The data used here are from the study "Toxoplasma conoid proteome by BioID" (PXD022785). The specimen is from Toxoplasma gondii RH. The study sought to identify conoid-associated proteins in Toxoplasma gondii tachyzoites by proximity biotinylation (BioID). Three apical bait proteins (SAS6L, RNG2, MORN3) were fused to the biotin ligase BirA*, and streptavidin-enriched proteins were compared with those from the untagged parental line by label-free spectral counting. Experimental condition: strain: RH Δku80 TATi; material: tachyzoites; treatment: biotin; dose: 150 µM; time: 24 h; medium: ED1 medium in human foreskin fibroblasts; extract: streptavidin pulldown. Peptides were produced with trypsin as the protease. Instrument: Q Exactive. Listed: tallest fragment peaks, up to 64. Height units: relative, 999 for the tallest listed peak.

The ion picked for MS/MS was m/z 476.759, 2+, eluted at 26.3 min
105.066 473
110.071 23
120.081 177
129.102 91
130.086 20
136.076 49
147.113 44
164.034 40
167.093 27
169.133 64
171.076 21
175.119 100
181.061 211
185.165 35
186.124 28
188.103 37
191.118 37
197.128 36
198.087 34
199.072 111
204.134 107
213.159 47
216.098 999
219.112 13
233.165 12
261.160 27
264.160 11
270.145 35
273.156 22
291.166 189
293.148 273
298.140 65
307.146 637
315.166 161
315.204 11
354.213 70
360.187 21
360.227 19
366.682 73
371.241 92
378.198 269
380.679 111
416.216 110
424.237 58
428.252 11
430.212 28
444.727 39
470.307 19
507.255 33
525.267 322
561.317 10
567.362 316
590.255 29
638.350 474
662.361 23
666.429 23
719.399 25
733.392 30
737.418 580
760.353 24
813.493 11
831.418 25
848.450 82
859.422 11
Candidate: SQVLFSSGK (99%)
PTMs: none
Explained intensity: 57%
Backbone bonds with an ion: 7 of 8
From protein: Emp24/gp25L/p24 family protein (BN1205_059970, B9Q7B8)
Protein's organism: Toxoplasma gondii
Peak labels: 120.08 is F immonium, 129.10 is y1-H2O, 130.09 is y1-NH3, 147.11 is y1, 185.17 is int(VL-CO), 186.12 is y2-H2O, 188.10 is a2, 198.09 is b2-H2O, 199.07 is b2-NH3, 204.13 is y2, 213.16 is int(VL), 216.10 is b2, 233.17 is int(LF-CO), 261.16 is int(LF), 273.16 is y3-H2O, 291.17 is y3, 298.14 is b3-NH3, 315.17 is b3, 360.19 is y4-H2O, 360.23 is int(VLF), 378.20 is y4, 424.24 is y8-H2O++, 428.25 is b4, 507.26 is y5-H2O, 525.27 is y5, 638.35 is y6, 737.42 is y7, 848.45 is y8-NH3